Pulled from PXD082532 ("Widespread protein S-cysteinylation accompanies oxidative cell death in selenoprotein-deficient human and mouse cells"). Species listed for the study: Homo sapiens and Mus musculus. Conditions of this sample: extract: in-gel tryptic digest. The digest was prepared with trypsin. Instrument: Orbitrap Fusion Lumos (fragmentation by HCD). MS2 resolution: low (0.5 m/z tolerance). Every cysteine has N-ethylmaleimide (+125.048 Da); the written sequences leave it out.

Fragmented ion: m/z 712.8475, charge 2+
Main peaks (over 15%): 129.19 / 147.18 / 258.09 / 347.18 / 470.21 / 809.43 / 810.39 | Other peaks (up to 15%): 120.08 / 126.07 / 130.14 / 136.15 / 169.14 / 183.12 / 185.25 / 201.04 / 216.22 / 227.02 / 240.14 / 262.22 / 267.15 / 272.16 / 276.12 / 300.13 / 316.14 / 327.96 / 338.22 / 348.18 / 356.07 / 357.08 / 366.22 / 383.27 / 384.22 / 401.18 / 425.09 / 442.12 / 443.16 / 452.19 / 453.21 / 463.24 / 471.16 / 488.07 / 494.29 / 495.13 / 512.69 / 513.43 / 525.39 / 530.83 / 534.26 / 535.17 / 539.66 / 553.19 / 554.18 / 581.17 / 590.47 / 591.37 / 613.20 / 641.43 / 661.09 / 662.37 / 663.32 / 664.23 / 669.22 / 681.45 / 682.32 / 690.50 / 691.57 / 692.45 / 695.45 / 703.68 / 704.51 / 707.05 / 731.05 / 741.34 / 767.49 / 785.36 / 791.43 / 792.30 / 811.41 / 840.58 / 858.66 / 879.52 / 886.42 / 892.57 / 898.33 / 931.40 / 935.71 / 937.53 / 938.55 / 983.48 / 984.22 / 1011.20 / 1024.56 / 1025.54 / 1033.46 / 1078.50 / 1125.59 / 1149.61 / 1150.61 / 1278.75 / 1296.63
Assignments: {"147.18": "y(1) +K", "276.12": "y(2) +E", "347.18": "y(3) +A", "494.29": "y(4) +F", "641.43": "y(5) +F", "809.43": "y(7) +PA", "937.53": "y(8) +K", "1024.56": "y(9) +S", "1125.59": "y(10) +T", "300.13": "b(2) +CA", "401.18": "b(3) +T", "931.40": "b(8)", "1078.50": "b(9) +F", "1149.61": "b(10) +A", "129.19": "y(1)-H2O", "258.09": "y(2)-H2O", "791.43": "y(7)-H2O", "470.21": "b(4)-H2O", "201.04": "a(1)", "272.16": "a(2)", "703.68": "precursor-H2O²⁺", "120.08": "imm F", "471.16": "b(4)-H2O iso1", "792.30": "y(7)-H2O iso1", "810.39": "y(7) iso1", "938.55": "y(8) iso1", "1025.54": "y(9) iso1", "1150.61": "b(10) iso1"}
Shortlist:
  CATSKPAFFAEK (0.99)
Formula: C65H97N15O19S; Calculated monoisotopic mass: 1423.6806 Da; Error: -0.1 ppm; Intensity explained: 52%; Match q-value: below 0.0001; Taxon: Homo sapiens; Order not fixed by the main ion series: C1-A2, P6-A7